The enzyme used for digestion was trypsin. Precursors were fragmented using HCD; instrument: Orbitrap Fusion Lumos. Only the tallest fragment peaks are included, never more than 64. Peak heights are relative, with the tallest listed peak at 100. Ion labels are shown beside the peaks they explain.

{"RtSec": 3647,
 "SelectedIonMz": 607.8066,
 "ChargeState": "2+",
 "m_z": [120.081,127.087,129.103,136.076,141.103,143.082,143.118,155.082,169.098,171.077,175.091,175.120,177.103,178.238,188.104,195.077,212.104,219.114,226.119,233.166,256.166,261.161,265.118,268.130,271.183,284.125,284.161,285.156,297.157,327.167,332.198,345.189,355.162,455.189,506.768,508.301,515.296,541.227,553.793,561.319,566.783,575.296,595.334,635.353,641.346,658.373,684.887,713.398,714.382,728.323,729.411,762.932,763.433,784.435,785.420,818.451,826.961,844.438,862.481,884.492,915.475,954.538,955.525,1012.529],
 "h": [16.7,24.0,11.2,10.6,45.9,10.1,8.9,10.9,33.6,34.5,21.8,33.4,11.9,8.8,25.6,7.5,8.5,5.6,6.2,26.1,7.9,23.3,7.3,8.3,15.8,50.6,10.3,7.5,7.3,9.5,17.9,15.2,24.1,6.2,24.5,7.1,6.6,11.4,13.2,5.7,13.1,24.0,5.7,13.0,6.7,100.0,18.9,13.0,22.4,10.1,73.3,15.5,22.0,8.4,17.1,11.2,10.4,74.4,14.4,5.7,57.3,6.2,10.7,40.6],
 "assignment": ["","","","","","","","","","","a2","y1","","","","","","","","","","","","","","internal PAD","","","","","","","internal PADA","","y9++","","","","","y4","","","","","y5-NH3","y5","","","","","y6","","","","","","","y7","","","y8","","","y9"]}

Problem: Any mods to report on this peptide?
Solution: Yes, the following: carbamidomethylation on C9.

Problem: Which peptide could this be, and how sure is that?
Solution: AMPADAPLC[+57.0215]LR
Confidence: near certain, 99%

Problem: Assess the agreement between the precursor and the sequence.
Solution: Error in ppm: +3.2 (calculated m/z 607.8047).

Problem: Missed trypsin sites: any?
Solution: No, none.

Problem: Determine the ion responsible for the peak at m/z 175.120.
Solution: m/z 175.120 = y1; the last residue (R), charge 1+.